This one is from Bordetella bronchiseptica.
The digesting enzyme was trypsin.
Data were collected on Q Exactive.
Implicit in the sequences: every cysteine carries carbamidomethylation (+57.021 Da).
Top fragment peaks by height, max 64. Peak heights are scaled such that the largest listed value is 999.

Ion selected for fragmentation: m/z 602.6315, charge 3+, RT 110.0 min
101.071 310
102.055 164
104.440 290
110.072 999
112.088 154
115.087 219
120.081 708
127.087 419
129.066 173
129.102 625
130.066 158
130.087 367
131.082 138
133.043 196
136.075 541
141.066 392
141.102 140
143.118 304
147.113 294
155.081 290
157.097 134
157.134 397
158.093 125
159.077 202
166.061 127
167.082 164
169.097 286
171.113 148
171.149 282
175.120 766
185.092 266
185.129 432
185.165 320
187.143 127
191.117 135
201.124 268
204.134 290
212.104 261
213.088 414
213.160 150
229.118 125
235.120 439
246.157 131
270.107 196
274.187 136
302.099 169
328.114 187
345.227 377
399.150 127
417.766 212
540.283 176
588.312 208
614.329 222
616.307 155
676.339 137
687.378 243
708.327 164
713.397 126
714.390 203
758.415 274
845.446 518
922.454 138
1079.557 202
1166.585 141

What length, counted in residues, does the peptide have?
18 residues in total.

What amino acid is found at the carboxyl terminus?
Arginine (R).

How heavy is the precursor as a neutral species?
1804.873 Da [(m/z − 1.00728) × 3].

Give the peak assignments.
175.120 [y(1) +R], 246.157 [y(2) +A], 345.227 [y(3) +V], 588.312 [y(5) +QD], 687.378 [y(6) +V], 758.415 [y(7) +A], 845.446 [y(8) +S], 1079.557 [y(10) +PH], 540.283 [y(10)^2], 1166.585 [y(11) +S], 129.066 [b(2) +AG], 158.093 [y(1)-NH3], 101.071 [a(2)], 270.107 [int(GPD)], 302.099 [int(DDA)], 328.114 [int(PDD)], 399.150 [int(PDDA)], 110.072 [imm(H)], 112.088 [imm(R-NH3)]

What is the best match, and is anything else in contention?
AGPDDALSPHSAVQDVAR (almost certain)

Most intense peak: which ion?
m/z 110.072 is imm(H): the immonium ion of histidine.